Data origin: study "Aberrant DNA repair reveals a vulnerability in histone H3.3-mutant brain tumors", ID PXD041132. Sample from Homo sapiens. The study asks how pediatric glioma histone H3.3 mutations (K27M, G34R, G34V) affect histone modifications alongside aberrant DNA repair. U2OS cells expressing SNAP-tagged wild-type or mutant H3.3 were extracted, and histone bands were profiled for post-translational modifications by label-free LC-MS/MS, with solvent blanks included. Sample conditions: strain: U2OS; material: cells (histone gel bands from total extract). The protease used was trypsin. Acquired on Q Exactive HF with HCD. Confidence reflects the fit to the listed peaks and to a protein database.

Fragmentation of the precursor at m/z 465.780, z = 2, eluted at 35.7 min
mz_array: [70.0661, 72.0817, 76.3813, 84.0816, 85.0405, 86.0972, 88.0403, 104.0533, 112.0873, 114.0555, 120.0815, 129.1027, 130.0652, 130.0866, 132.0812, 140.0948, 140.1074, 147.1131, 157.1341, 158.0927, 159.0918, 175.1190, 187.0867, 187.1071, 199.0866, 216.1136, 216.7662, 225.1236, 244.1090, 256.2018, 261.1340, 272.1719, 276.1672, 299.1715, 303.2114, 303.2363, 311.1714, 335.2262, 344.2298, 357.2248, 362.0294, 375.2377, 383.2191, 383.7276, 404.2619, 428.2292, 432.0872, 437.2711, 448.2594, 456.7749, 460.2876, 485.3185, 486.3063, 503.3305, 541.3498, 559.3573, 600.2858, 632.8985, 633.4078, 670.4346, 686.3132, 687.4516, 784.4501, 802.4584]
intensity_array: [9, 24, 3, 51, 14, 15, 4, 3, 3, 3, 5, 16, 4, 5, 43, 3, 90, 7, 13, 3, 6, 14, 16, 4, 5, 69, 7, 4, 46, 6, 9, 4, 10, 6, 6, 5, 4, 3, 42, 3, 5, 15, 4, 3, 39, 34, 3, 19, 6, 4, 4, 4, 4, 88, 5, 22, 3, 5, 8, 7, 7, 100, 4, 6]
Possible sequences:
1. GWK(prop)VTRK (confidence 90%)
Molecular formula: C43H71N13O10 | Calculated mass: 929.5447 Da | Backbone bonds with an ion: 6 of 6 | Residues whose order the peaks leave open: none
Assignments:
72.0817,imm V
84.0816,imm K-NH3
112.0873,imm R-NH3
129.1027,y1-H2O
130.0866,y1-NH3
147.1131,y1
159.0918,imm W
216.1136,a2
244.1090,b2
303.2114,y2
335.2262,y5-H2O++
344.2298,y5++
357.2248,internal-VTR
404.2619,y3
428.2292,b3
437.2711,y6++
456.7749,p-H2O++
485.3185,y4-H2O
486.3063,y4-NH3
503.3305,y4
541.3498,internal-K(prop)VTR
687.4516,y5
784.4501,b6